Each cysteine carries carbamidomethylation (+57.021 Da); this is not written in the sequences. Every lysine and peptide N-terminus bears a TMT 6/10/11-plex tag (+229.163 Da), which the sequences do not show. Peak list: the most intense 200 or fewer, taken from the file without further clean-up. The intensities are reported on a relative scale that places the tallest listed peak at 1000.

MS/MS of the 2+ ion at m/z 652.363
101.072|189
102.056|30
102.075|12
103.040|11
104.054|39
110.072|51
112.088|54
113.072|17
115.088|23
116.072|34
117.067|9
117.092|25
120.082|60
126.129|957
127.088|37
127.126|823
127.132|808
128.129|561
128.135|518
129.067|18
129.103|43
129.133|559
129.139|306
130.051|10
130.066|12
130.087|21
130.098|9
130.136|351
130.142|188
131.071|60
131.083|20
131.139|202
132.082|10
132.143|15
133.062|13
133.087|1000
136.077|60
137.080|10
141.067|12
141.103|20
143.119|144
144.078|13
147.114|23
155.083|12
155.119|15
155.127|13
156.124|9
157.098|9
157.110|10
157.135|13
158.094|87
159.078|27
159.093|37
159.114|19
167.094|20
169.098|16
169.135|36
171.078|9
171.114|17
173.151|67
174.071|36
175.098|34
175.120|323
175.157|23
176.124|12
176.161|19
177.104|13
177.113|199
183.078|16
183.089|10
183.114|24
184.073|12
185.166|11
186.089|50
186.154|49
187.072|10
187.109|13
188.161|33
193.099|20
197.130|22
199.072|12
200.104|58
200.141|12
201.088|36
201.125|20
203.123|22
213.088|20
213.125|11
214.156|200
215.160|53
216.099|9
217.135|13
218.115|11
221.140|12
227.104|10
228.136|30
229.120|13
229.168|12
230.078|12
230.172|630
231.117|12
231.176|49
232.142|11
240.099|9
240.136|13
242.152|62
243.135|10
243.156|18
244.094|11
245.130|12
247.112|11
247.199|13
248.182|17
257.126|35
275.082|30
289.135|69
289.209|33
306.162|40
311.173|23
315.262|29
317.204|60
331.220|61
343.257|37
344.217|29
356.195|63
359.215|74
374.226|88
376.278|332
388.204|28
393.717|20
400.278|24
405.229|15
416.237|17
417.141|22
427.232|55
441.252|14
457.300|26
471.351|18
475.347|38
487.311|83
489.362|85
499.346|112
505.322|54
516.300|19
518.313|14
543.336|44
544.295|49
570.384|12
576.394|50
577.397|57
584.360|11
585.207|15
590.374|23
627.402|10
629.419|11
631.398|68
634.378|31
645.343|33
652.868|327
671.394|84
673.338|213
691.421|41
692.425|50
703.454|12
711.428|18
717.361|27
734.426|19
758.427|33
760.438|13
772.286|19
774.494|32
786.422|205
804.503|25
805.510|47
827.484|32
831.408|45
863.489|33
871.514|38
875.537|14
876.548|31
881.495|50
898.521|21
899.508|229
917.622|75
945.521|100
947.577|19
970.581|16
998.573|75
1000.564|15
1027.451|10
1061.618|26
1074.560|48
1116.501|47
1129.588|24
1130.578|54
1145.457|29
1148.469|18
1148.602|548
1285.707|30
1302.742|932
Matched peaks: {"175.120": "y1 +R", "306.162": "y2 +M", "405.229": "y3 +V", "518.313": "y4 +L", "631.398": "y5 +L", "760.438": "y6 +E", "945.521": "y8 +GQ", "359.215": "b1 +E", "416.237": "b2 +G", "544.295": "b3 +Q", "673.338": "b4 +E", "786.422": "b5 +L", "899.508": "b6 +L", "998.573": "b7 +V", "157.110": "y1-H2O", "158.094": "y1-NH3", "289.135": "y2-NH3", "388.204": "y3-NH3", "881.495": "b6-H2O", "331.220": "a1", "516.300": "a3", "645.343": "a4", "758.427": "a5", "871.514": "a6", "970.581": "a7", "101.072": "Q immonium", "102.056": "E immonium", "104.054": "M immonium", "112.088": "R-NH3 immonium", "230.172": "whole tag", "126.129": "reporter ion", "127.126": "reporter ion", "127.132": "reporter ion", "128.129": "reporter ion", "128.135": "reporter ion", "129.133": "reporter ion", "129.139": "reporter ion", "130.136": "reporter ion", "130.142": "reporter ion", "131.139": "reporter ion", "102.075": "Q immonium 13C", "132.143": "reporter ion 13C", "176.124": "y1 13C", "231.176": "whole tag 13C"}
Suggested sequence: EGQELLVMR - high, 99%
PTMs: only the fixed ones
Formula: C53[13C]4H99N14[15N]O17S
Theoretical neutral mass: 1302.7169 Da
Intensity explained: 51%
Protein: Co-chaperonin GroES (groES, Q0KDR8)
Position in protein: 78-86
Species: Cupriavidus necator
Neutral mass: 1302.711 Da

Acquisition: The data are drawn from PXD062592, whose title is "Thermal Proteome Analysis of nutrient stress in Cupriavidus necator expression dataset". The biological material was derived from Cupriavidus necator H16. Cells lysed in urea or heated over a 30–100 °C gradient then lysed; tryptic digestion, TMT-10plex labelling for thermal profiling; nano-LC C18, 300 min gradient; Q Exactive positive mode, top-12 DDA HCD; MaxQuant search. The sample: strain: H16; material: cells. The peptides result from digestion with trypsin. For these measurements the instrument was Q Exactive. Where isotope peaks gave a fragment's charge, it was converted to its singly charged m/z.